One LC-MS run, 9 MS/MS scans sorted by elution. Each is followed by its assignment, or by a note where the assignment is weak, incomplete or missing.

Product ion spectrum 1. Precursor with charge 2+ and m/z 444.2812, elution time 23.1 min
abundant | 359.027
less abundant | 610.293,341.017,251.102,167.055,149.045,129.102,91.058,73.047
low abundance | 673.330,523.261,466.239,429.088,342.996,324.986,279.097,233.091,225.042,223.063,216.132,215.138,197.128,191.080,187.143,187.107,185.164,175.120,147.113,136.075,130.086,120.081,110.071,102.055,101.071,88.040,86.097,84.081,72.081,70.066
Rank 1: unidentified

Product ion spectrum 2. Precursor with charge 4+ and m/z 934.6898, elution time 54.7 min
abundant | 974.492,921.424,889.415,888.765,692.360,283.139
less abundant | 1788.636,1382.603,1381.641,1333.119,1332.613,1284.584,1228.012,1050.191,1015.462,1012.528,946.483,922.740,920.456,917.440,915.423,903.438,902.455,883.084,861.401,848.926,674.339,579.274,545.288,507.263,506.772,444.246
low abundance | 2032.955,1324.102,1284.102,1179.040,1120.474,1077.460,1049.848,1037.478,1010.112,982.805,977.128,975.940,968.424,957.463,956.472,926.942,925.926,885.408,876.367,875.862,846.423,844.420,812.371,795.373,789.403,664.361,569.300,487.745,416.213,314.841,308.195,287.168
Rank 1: TGKEYIPGQPPLSQSSDSS(ph)PTRNSEPAGLETPEAK, fair, 75%; or TGKEYIPGQPPLSQSSDS(ph)SPTRNSEPAGLETPEAK, speculative, 20%
The peaks do not settle the modification site.
Fragment assignments (top candidate): PGQ internal 283.14 | b3+ 287.17 | PPL internal 308.20 | b4+ 416.21 | y4+ 444.25 | b9++ 487.75 | y10++ 506.77 | y5+ 545.29 | b5+ 579.27 | a6+ 664.36 | y6+ 674.34 | b6+ 692.36 | b7+ 789.40 | b8+ 846.42 | y16++ 848.93 | y26+++ 921.42 | y18-H3PO4++ 926.94 | b9-H2O+ 956.47 | b9-NH3+ 957.46 | b9+ 974.49 | y18++ 975.94 | y10+ 1012.53 | y29+++ 1015.46 | y21++ 1120.47 | y23-H3PO4++ 1179.04 | y23++ 1228.01 | y25-H3PO4++ 1284.10 | y24++ 1284.58 | y25-H2O++ 1324.10 | y25++ 1333.12 | y26++ 1381.64

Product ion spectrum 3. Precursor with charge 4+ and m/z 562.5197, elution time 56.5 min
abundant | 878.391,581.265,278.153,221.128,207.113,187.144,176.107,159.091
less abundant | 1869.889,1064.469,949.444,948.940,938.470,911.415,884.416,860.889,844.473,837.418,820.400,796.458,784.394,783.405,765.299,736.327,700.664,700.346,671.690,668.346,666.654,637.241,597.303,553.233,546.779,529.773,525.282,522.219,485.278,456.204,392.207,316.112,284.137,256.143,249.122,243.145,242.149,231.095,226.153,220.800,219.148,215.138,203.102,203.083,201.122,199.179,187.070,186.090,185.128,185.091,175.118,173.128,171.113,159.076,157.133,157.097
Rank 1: FTTEEALRHPWLQDEDMK isolated at M+1, firm, 99%
Theoretical neutral mass: 2245.0474 Da
Fragment assignments: Imm-W 159.09 | a2+ 221.13 | b2+ 249.12 | y2+ 278.15 | y4+ 522.22 | PWLQ internal 525.28 | y9++ 581.27 | y5+ 637.24 | y16+++ 666.65 | y17+++ 700.35 | b17+++ 700.66 | y6+ 765.30 | y12++ 784.39 | y7+ 878.39 | y14++ 884.42 | y15++ 948.94 | y15++ 13C 949.44 | y8+ 1064.47

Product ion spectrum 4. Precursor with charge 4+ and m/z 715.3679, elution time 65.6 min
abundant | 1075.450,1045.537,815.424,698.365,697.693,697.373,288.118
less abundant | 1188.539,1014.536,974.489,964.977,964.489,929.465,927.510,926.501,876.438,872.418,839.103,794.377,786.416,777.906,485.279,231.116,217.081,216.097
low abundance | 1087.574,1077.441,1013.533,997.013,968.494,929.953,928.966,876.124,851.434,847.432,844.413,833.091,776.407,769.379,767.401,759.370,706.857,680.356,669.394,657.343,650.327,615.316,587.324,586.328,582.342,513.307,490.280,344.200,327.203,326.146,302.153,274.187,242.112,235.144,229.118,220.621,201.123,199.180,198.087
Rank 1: GASQASGPLPGPHFPLPGR(me)GEVWGPGYR, speculative, 30%; or something else, fair, 70%
Fragment assignments: b3-H2O+ 198.09 | b3+ 216.10 | SGP internal 242.11 | b4-H2O+ 326.15 | y11-H2O++ 615.32 | y19+++ 697.37 | y21+++ 767.40 | b9+ 769.38 | y14++ 777.91 | y22+++ 786.42 | y23+++ 815.42 | y24+++ 839.10 | y15++ 851.43 | y17++ 968.49 | y18++ 997.01 | y19++ 1045.54

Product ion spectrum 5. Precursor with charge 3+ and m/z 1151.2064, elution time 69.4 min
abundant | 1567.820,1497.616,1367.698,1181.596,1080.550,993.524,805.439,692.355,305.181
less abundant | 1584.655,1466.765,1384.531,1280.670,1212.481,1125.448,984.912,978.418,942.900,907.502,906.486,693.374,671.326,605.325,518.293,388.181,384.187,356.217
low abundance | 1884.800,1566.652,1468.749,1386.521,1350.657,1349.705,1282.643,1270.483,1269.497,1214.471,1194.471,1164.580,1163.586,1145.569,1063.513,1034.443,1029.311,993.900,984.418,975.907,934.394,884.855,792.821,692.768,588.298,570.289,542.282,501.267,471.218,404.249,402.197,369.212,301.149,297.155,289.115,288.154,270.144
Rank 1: LLEGEEC(triox)RM(ox)SGDLSSNVTVSVTSSTISSNVASK, good, 85%; or something else, speculative, 15%
Theoretical neutral mass: 3450.5978 Da
Fragment assignments: y3-NH3+ 288.15 | SSN internal 289.12 | SNV internal 301.15 | y3+ 305.18 | b3+ 356.22 | SSNV internal 388.18 | LSSN internal 402.20 | y4+ 404.25 | y5-NH3+ 501.27 | y5+ 518.29 | b5+ 542.28 | y6-NH3+ 588.30 | y6+ 605.33 | b6+ 671.33 | y7+ 692.36 | b12++ 692.77 | b14++ 792.82 | y8+ 805.44 | b16-NH3++ 884.86 | y9+ 906.49 | b17-NH3++ 934.39 | b17++ 942.90 | b8+ 978.42 | b18-H2O++ 984.42 | b18-NH3++ 984.91 | y10+ 993.52 | b19-NH3++ 1034.44 | y11+ 1080.55 | b9+ 1125.45 | y12-H2O+ 1163.59 | y12-NH3+ 1164.58 | y12+ 1181.60 | b10-H2O+ 1194.47 | b10+ 1212.48 | b11+ 1269.50 | y13+ 1280.67 | y14+ 1367.70 | b12+ 1384.53 | y15+ 1466.77 | b13+ 1497.62 | y16+ 1567.82 | b14+ 1584.66 | b17+ 1884.80

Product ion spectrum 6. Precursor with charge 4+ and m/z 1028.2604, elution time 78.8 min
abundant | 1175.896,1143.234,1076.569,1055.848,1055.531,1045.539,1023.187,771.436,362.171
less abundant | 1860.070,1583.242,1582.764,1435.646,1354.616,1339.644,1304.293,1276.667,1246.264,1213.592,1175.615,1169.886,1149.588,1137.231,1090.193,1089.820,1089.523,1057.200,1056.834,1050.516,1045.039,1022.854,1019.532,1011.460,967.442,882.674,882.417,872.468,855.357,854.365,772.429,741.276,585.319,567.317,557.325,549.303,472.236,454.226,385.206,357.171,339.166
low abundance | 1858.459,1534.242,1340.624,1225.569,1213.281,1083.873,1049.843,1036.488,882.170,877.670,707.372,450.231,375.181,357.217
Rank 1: TVSSPIPYTPS(ph)PSSSRPISPGLSYASHTVGFTPPTSLTR, speculative, 35%; or TVSSPIPYTPSPSSSRPIS(ph)PGLSYASHTVGFTPPTSLTR, speculative, 20%; or TVSSPIPYTPSPS(ph)SSRPISPGLSYASHTVGFTPPTSLTR, speculative, 5%; or TVSSPIPYTPSPSSS(ph)RPISPGLSYASHTVGFTPPTSLTR, speculative, 5%; or something else, speculative, 35%
The peaks do not settle the modification site.
Fragment assignments (top candidate): b4-H2O+ 357.17 | PYT internal 362.17 | b4+ 375.18 | SSPI internal 385.21 | b5-H2O+ 454.23 | b5+ 472.24 | a6+ 557.33 | b6-H2O+ 567.32 | b6+ 585.32 | y13++ 707.37 | y7+ 771.44 | b16-NH3++ 854.37 | y8+ 872.47 | b19++ 1011.46 | y9+ 1019.53 | y29+++ 1023.19 | y20++ 1045.04 | y20++ 13C 1045.54 | y30+++ 1055.53 | y10+ 1076.57 | y11+ 1175.62 | y33+++ 1175.90 | y34+++ 1213.59 | y12+ 1276.67 | b26-NH3++ 1340.62 | y29++ 1534.24 | y30++ 1582.76

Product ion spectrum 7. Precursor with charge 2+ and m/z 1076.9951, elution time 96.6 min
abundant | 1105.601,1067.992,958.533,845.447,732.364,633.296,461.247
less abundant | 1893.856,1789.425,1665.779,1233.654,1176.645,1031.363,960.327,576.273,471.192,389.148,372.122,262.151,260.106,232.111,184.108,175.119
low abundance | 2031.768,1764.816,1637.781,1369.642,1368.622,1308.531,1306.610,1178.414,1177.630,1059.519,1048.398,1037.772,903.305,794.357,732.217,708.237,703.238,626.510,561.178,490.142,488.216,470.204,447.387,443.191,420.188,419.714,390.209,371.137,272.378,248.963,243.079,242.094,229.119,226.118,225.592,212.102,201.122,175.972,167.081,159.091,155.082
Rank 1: QM(ox)EVCE(-h2o)VCGAFLIVGDAQSR, tentative, 50%; or QM(ox)E(-h2o)VCEVCGAFLIVGDAQSR, speculative, 35%; or something else, speculative, 15%
The peaks do not settle the modification site.
Fragment assignments (top candidate): y1+ 175.12 | EV-CO internal 201.12 | b2-CH4SO+ 212.10 | EV internal 229.12 | VCG internal 260.11 | y2+ 262.15 | E(-h2o)VCG internal 371.14 | y3+ 390.21 | y4+ 461.25 | y5+ 576.27 | y6+ 633.30 | y7+ 732.36 | y8+ 845.45 | b8-NH3+ 903.31 | y9+ 958.53 | b9-NH3+ 960.33 | b10-NH3+ 1031.36 | b10+ 1048.40 | prec-H2O++ 1067.99 | y10+ 1105.60 | y11+ 1176.65 | y12+ 1233.65 | b12+ 1308.53

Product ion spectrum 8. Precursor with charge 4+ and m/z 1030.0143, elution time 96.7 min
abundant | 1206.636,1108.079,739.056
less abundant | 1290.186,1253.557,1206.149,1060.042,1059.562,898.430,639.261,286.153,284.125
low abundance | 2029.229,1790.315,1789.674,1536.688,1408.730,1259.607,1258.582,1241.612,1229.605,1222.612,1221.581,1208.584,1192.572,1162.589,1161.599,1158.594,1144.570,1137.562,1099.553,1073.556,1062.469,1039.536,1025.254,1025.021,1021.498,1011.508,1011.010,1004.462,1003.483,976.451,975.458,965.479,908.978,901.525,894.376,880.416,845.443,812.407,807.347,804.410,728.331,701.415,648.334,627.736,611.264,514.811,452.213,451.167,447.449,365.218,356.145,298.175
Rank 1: VWLEDPASPEEPGEPAPVPPGFGAVYGEPDLVLEVSGRR isolated at M+2, good, 90%
Theoretical neutral mass: 4114.0324 Da
Fragment assignments: DPA internal 284.13 | b2+ 286.15 | PEE internal 356.15 | PAPV internal 365.22 | PGEPA internal 452.21 | y9++ 514.81 | PASPEE internal 611.26 | PEEPGE internal 639.26 | y21+++ 739.06 | b8-H2O+ 880.42 | b8+ 898.43 | y17++ 908.98 | y19++ 1011.01 | y19++ 13C 1011.51 | prec-H2O++++ 1025.02 | prec-NH3++++ 1025.25 | y20++ 1059.56 | y21-NH3++ 1099.55 | y21++ 1108.08 | y23++ 1206.15 | b11+ 1253.56 | y25++ 1290.19 | y13-H2O+ 1408.73 | b14+ 1536.69

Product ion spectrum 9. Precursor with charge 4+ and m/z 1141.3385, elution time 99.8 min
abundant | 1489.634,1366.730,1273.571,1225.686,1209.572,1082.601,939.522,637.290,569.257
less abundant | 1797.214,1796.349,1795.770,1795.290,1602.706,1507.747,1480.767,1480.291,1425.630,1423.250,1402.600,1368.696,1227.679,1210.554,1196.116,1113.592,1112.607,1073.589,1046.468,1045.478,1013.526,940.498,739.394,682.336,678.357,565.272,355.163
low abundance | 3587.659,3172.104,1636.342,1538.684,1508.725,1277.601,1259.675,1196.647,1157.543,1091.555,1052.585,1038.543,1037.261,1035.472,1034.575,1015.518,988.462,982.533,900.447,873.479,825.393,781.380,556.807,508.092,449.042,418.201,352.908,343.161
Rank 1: SNNLTDRIVVIPGKVEEVSLPEQVDIIISEPMGYM(ox)LFNER isolated at M+2, good, 90%
Theoretical neutral mass: 4559.3292 Da
Fragment assignments: QVD internal 343.16 | PEQ internal 355.16 | y3+ 418.20 | b10++ 556.81 | y4+ 565.27 | PEQVD internal 569.26 | y10++ 637.29 | y5+ 678.36 | PEQVDI internal 682.34 | y6+ 825.39 | b18++ 982.53 | y7+ 988.46 | b9+ 1013.53 | y8+ 1045.48 | b20-H2O++ 1073.59 | b20++ 1082.60 | b10+ 1112.61 | y10-CH4SO+ 1209.57 | b11+ 1225.69 | b23++ 1259.68 | y10+ 1273.57 | b25++ 1366.73 | y11+ 1402.60 | b26++ 1423.25 | y12+ 1489.63 | y13+ 1602.71

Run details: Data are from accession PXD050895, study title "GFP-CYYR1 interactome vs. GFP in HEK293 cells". Sample origin: Homo sapiens. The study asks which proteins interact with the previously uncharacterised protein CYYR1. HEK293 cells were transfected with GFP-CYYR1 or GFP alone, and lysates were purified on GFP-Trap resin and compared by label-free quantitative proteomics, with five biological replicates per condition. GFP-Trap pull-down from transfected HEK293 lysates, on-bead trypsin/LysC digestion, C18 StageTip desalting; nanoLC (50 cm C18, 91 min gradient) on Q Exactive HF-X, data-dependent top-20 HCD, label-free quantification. Recorded for this sample: strain: HEK293; material: cell lysate; extract: GFP-Trap affinity pull-down. Peptides were produced with trypsin as the protease. Precursors were fragmented using HCD; instrument: Q Exactive HF-X.